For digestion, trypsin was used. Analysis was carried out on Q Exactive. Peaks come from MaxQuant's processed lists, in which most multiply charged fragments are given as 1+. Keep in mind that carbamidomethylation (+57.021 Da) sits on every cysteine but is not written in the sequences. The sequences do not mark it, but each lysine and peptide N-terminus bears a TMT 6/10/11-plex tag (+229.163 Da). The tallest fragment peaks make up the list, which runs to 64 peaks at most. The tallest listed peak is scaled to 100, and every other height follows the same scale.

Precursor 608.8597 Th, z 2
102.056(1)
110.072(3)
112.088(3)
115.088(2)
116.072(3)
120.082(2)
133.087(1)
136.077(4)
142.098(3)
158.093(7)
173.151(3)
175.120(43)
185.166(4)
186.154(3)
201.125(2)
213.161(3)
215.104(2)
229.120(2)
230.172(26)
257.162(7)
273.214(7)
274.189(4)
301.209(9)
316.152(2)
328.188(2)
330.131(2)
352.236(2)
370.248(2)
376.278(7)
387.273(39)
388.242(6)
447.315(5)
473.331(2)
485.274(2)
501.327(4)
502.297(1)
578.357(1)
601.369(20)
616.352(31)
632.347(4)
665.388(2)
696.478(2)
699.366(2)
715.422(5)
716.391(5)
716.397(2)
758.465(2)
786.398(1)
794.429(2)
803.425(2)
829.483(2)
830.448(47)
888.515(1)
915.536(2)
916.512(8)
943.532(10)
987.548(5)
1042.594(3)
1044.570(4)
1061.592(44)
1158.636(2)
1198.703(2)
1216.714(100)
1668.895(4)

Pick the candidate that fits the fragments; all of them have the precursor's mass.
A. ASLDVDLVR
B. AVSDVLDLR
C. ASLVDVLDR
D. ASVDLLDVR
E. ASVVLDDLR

A, i.e. ASLDVDLVR. The matched b and y ions number 16 for A, 4 for B, 10 for C, 10 for D and 6 for E.

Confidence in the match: 0.99
Fragment annotation: 175.120 y1, 274.189 y2, 387.273 y3, 502.297 y4, 601.369 y5, 716.391 y6, 829.483 y7, 916.512 y8, 301.209 b1, 388.242 b2, 501.327 b3, 616.352 b4, 715.422 b5, 830.448 b6, 943.532 b7, 1042.594 b8, 158.093 y1-NH3, 257.162 y2-NH3, 370.248 y3-NH3, 485.274 y4-NH3, 699.366 y6-NH3, 273.214 a1, 473.331 a3, 915.536 a7, 1216.714 precursor, 185.166 LV-CO internal, 201.125 SL internal, 213.161 LV internal, 215.104 DV internal, 229.120 LD internal, 316.152 SLD internal, 328.188 LDV internal, 330.131 DVD internal, 112.088 R-NH3 immonium, 230.172 tag ion